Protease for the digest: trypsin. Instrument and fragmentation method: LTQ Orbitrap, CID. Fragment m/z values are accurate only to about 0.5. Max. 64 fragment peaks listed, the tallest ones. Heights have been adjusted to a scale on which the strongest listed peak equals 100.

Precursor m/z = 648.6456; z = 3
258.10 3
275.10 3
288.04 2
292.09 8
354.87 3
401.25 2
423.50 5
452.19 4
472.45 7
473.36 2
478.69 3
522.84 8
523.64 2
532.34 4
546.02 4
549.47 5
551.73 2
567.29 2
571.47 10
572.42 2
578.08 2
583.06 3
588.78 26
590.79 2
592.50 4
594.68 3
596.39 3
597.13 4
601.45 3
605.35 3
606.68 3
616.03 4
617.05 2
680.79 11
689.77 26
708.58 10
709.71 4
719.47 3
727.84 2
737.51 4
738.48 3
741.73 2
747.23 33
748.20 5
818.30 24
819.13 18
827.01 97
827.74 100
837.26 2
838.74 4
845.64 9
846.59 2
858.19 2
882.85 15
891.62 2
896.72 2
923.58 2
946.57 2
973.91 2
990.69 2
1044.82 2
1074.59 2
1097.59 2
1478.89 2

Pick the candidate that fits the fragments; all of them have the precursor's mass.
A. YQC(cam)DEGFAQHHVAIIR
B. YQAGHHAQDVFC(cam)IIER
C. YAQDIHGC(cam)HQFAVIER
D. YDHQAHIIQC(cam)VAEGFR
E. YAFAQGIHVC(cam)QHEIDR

YQC(cam)DEGFAQHHVAIIR, choice A. Number of matched b and y ions: 18 for A, 4 for B, 5 for C, 2 for D and 3 for E.

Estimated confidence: 99%
Peaks accounted for: y3 at 401.25 | y4 at 472.45 | y5 at 571.47 | y6 at 708.58 | y6^2 at 354.87 | y7 at 845.64 | y7^2 at 423.50 | y9 at 1044.82 | y9^2 at 522.84 | y10^2 at 596.39 | y12^2 at 689.77 | y13^2 at 747.23 | y14^2 at 827.01 | b2 at 292.09 | b3 at 452.19 | b4 at 567.29 | y15-NH3^2 at 882.85 | b12-H2O^2 at 727.84 | y15-NH3^3 or y15-H2O^3 at 588.78 | y12-H2O^2 or y12-NH3^2 at 680.79 | y14-H2O^2 or y14-NH3^2 at 818.30 | y4 13C at 473.36 | y5 13C at 572.42 | y6 13C at 709.71 | y7 13C at 846.59